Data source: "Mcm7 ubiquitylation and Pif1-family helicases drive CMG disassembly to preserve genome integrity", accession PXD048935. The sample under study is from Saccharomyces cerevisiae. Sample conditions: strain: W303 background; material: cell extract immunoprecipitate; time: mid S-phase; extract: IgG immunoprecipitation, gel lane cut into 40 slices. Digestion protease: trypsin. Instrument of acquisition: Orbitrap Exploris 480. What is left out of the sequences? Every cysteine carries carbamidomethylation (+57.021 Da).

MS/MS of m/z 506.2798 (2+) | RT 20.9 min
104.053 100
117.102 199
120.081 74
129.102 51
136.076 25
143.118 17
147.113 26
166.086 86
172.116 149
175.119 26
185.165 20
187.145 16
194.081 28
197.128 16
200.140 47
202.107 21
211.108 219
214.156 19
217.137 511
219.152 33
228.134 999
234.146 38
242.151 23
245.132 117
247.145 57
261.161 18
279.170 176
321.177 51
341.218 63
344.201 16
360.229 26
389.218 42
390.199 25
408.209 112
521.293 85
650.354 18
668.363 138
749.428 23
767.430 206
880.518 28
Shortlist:
1. MIVFLSSSK	confident, 99%
Modifications: none | Formula: C46H78N10O13S | Theoretical neutral mass: 1010.5471 Da | Precursor mass error: -2.0 ppm | Backbone bonds with an ion: 8 of 8 | From protein: ATP-dependent RNA helicase HCA4 (HCA4, P20448) | Organism: Saccharomyces cerevisiae | Stretches of unproven order: none
Assigned peaks: {"y1": 147.113, "y2": 234.146, "y3": 321.177, "y4": 408.209, "y5": 521.293, "y6": 668.363, "y7": 767.430, "y8": 880.518, "b2": 245.132, "b3": 344.201, "y1-H2O": 129.102, "y4-H2O": 390.199, "y6-H2O": 650.354, "a2": 217.137, "int IVF": 360.229, "immonium M": 104.053, "immonium F": 120.081}